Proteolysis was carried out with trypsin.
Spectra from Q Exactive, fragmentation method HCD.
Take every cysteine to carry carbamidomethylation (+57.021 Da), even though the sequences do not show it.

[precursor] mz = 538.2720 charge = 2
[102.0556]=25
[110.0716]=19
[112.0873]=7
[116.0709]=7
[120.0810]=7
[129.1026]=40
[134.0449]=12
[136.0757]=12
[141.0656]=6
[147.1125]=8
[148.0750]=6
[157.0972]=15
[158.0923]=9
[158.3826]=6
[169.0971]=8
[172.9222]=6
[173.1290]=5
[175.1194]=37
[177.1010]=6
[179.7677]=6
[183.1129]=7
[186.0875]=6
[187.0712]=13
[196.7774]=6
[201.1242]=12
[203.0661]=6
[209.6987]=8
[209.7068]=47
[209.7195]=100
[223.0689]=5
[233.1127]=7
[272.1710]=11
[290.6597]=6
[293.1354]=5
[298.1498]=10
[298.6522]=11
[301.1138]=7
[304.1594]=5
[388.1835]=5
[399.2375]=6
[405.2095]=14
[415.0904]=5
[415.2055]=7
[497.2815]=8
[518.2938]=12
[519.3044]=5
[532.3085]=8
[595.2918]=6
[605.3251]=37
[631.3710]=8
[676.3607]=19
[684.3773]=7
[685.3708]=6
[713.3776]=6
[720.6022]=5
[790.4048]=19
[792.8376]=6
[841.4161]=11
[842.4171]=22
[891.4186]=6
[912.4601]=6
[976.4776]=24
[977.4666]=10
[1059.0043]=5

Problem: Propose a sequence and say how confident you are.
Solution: VGENASLTER
ID confidence: 99%

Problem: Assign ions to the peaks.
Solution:
m/z 175.1194: y1
m/z 304.1594: y2
m/z 405.2095: y3
m/z 518.2938: y4
m/z 605.3251: y5
m/z 676.3607: y6
m/z 790.4048: y7
m/z 976.4776: y9
m/z 157.0972: b2
m/z 158.0923: y1-17
m/z 388.1835: y3-17
m/z 129.1026: a2
m/z 301.1138: internal-GEN
m/z 102.0556: imm(E)
m/z 112.0873: imm(R-17)